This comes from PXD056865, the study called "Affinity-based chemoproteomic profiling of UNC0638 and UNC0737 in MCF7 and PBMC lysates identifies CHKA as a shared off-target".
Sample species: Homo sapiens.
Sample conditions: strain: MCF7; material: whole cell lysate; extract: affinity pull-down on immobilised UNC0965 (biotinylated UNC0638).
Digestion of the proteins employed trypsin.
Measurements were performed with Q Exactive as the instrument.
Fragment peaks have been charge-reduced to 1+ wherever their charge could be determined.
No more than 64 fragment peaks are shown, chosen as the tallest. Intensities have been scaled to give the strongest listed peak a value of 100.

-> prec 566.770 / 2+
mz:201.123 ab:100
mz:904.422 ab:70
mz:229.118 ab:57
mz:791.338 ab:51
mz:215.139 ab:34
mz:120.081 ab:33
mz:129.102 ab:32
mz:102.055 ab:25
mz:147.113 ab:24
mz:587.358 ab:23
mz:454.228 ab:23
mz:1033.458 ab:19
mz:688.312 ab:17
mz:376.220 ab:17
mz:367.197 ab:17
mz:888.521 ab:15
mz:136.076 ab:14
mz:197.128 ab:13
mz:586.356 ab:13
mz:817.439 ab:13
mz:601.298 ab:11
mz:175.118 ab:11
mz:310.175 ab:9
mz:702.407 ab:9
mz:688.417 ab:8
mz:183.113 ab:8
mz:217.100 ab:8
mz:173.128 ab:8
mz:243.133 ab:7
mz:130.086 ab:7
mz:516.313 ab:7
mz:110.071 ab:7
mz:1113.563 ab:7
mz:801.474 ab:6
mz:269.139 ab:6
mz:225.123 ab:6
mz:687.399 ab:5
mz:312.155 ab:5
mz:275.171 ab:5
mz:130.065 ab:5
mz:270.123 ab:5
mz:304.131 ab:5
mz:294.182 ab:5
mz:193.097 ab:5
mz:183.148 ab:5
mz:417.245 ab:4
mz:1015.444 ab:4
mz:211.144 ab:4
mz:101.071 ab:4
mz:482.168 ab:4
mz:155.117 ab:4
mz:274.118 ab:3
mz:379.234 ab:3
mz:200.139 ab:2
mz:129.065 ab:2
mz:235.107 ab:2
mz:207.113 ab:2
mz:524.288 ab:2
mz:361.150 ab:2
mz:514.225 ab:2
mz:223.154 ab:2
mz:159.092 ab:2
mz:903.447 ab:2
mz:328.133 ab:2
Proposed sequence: VELCSFSGYK (0.99)
Modifications: none
Matched intensity: 67%
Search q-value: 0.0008
Protein match: Large ribosomal subunit protein eL24 (RPL24, P83731)
Precursor neutral mass: 1131.525 Da
Residues whose order the peaks leave open: C4-S5
Peaks accounted for: a2+ (201.12), y8+ (904.42), b2+ (229.12), y7+ (791.34), int. EL-CO (215.14), imm. F (120.08), y1-H2O+ (129.10), imm. E (102.06), y1+ (147.11), y4+ (454.23), y9+ (1033.46), y3+ (367.20), imm. Y (136.08), y5+ (601.30), y2+ (310.18), int. LC (217.10), int. EL (243.13), y1-NH3+ (130.09), int. EL-H2O (225.12), int. LCS (304.13), y9-H2O+ (1015.44), int. SF (235.11), int. SF-CO (207.11)